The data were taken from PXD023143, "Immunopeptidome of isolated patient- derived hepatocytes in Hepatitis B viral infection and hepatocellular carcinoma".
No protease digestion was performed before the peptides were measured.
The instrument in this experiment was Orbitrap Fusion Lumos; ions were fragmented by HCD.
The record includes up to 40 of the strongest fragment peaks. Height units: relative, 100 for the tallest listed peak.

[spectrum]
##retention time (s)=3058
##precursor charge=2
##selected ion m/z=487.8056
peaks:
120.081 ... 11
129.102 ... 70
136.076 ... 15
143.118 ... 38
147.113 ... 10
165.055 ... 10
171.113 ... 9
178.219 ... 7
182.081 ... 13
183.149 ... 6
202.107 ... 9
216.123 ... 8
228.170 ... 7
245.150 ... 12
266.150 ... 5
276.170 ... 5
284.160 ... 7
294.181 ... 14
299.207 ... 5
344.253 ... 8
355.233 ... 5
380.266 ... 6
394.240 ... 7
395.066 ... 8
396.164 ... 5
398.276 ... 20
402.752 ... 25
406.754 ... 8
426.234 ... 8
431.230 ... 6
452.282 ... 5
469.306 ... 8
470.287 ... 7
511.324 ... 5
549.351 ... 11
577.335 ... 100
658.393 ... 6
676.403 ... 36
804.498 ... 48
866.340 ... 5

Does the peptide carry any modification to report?
Nope.

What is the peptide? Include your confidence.
1) AVKVPSVFK, 99%

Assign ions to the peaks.
y1+: 147.113
y2+: 294.181
y5+: 577.335
y6+: 676.403
y7+: 804.498
y7++: 402.752
y8++: 452.282
b2+: 171.113
b3+: 299.207
b4+: 398.276
y1-H2O+: 129.102
y2-H2O+: 276.170
y6-H2O+: 658.393
y7-NH3++: 394.240
b4-H2O+: 380.266
a2+: 143.118
int(VK): 228.170
int(VPS-H2O): 266.150
int(VPS): 284.160
int(PSVF): 431.230
imm F: 120.081

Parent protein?
Polyamine-transporting ATPase 13A3 (ATP13A3, Q9H7F0), residues 197 to 205.

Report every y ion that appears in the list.
y1, y2, y5, y6, y7 and y8.

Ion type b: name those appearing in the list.
b2, b3 and b4.

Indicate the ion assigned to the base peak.
You are looking at y5+ at m/z 577.335, which corresponds to the last 5 residues (PSVFK), charge 1+.